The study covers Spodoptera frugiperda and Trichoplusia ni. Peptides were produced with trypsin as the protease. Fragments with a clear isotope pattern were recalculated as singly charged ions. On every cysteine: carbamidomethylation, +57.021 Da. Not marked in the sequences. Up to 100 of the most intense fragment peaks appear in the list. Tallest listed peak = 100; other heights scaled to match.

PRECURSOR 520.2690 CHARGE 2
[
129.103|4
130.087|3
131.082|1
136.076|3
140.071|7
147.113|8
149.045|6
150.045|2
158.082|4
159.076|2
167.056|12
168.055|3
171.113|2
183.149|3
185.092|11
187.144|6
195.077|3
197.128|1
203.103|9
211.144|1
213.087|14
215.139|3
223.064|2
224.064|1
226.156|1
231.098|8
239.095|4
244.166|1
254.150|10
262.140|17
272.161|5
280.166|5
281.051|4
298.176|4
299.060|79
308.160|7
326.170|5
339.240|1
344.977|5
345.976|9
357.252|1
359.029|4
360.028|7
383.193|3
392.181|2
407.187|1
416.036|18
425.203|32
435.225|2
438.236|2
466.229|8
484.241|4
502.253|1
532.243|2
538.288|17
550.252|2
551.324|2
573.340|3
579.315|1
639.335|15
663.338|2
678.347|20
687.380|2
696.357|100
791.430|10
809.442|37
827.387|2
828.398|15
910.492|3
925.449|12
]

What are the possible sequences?
* ETIGTIYDK - 99%

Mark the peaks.
696.357	y6
809.442	y7
425.203	y3
678.347	y6-18
538.288	y4
262.140	y2
639.335	y5
213.087	b2-18
791.430	y7-18
254.150	internal TIG-18
203.103	a2
231.098	b2
147.113	y1
187.144	internal TI-28
326.170	b3-18
272.161	internal TIG
484.241	b5-18
129.103	y1-18
910.492	y8
383.193	b4-18
130.087	y1-17
215.139	internal TI
136.076	imm. Y
392.181	internal IYD
435.225	internal GTIY
171.113	internal IG
159.076	internal GT
197.128	internal TI-18
131.082	internal GT-28
502.253	b5

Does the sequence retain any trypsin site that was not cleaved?
Count: 0.

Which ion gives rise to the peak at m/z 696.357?
m/z 696.357 = y6; the last 6 residues (GTIYDK), charge 1+.

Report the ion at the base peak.
The identity of the m/z 696.357 peak is y6: the last 6 residues (GTIYDK), charge 1+.

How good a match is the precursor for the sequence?
Theoretical m/z = 520.2689, thus error = +0.1 ppm.